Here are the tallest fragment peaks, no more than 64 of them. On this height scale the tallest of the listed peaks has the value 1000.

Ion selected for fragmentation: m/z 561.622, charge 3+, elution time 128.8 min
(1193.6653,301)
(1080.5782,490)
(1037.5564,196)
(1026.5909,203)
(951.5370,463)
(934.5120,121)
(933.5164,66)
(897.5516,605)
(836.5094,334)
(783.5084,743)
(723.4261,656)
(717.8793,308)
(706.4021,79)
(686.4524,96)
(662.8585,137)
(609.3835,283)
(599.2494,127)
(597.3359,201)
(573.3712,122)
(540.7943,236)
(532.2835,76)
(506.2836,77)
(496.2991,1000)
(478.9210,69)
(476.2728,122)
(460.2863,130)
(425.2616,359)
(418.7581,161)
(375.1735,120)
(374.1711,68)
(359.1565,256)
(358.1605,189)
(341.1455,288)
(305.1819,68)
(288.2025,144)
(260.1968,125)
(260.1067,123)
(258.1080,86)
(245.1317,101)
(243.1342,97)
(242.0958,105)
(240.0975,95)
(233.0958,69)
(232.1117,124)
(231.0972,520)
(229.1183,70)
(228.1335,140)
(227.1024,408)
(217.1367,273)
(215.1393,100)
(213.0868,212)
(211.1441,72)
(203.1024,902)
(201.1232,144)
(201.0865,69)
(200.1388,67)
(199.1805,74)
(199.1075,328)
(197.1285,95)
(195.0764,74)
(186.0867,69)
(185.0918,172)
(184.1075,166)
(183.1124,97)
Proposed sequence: TEQMLEDLNIAHIR
Estimated confidence: 99%
Modifications: none
Cleavages seen: 11 of 13
Source protein: ABC transporter, ATP-binding protein (CT1901, Q8KB88)
Protein positions: 121-134
Species: Chlorobaculum tepidum
Order not shown by the fragments: T1-E2, I13-R14
Fragment matches:
(1193.6653,301) [y10]
(1080.5782,490) [y9]
(1037.5564,196) [n/a]
(1026.5909,203) [n/a]
(951.5370,463) [y8]
(934.5120,121) [y8-NH3]
(933.5164,66) [n/a]
(897.5516,605) [n/a]
(836.5094,334) [y7]
(783.5084,743) [n/a]
(723.4261,656) [y6]
(717.8793,308) [y12-H2O 2+]
(706.4021,79) [y6-NH3]
(686.4524,96) [n/a]
(662.8585,137) [y11 2+]
(609.3835,283) [y5]
(599.2494,127) [n/a]
(597.3359,201) [y10 2+]
(573.3712,122) [n/a]
(540.7943,236) [y9 2+]
(532.2835,76) [y9-NH3 2+]
(506.2836,77) [n/a]
(496.2991,1000) [y4]
(478.9210,69) [n/a]
(476.2728,122) [y8 2+]
(460.2863,130) [n/a]
(425.2616,359) [y3]
(418.7581,161) [y7 2+]
(375.1735,120) [n/a]
(374.1711,68) [n/a]
(359.1565,256) [b3]
(358.1605,189) [int LED]
(341.1455,288) [b3-H2O]
(305.1819,68) [n/a]
(288.2025,144) [y2]
(260.1968,125) [n/a]
(260.1067,123) [int QM]
(258.1080,86) [int EQ]
(245.1317,101) [int ML]
(243.1342,97) [int LE]
(242.0958,105) [n/a]
(240.0975,95) [int EQ-H2O]
(233.0958,69) [n/a]
(232.1117,124) [int QM-CO]
(231.0972,520) [b2]
(229.1183,70) [int DL]
(228.1335,140) [int LN]
(227.1024,408) [n/a]
(217.1367,273) [int ML-CO]
(215.1393,100) [int LE-CO]
(213.0868,212) [b2-H2O]
(211.1441,72) [n/a]
(203.1024,902) [a2]
(201.1232,144) [int DL-CO]
(201.0865,69) [n/a]
(200.1388,67) [int LN-CO]
(199.1805,74) [n/a]
(199.1075,328) [n/a]
(197.1285,95) [n/a]
(195.0764,74) [n/a]
(186.0867,69) [n/a]
(185.0918,172) [n/a]
(184.1075,166) [n/a]
(183.1124,97) [n/a]

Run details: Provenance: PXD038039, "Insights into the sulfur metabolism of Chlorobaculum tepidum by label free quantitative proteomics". The analysed material came from Chlorobaculum tepidum TLS. Experimental condition: material: whole cell lysate; time: 20 hours post incubation. Proteolysis was carried out with trypsin. Fragmented by HCD.